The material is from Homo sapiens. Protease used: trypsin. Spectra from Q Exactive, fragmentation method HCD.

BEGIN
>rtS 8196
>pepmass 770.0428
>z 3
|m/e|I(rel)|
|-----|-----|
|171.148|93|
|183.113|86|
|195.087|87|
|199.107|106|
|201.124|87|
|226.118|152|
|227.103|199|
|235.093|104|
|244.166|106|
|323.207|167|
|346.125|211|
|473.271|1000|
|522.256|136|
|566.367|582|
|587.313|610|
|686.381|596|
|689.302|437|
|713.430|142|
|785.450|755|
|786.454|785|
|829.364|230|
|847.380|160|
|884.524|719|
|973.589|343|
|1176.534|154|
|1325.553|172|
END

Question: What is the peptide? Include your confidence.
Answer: GHFEAFGTLTDC[Methylthio]VVVVNPQTK (confidence 0.99)

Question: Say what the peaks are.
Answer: 195.087 (b2), 226.118 (int. PQ), 473.271 (y4), 522.256 (b10-18(2+)), 587.313 (y5), 686.381 (y6), 689.302 (b6), 785.450 (y7), 829.364 (b8-18), 847.380 (b8), 884.524 (y8), 1176.534 (b11)

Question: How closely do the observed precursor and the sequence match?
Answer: Theoretical m/z 770.0415; mass error +1.6 ppm.

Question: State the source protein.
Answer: Heterogeneous nuclear ribonucleoprotein A0 (HNRNPA0, Q13151), residues 25 to 45.

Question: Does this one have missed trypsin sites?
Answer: None were missed.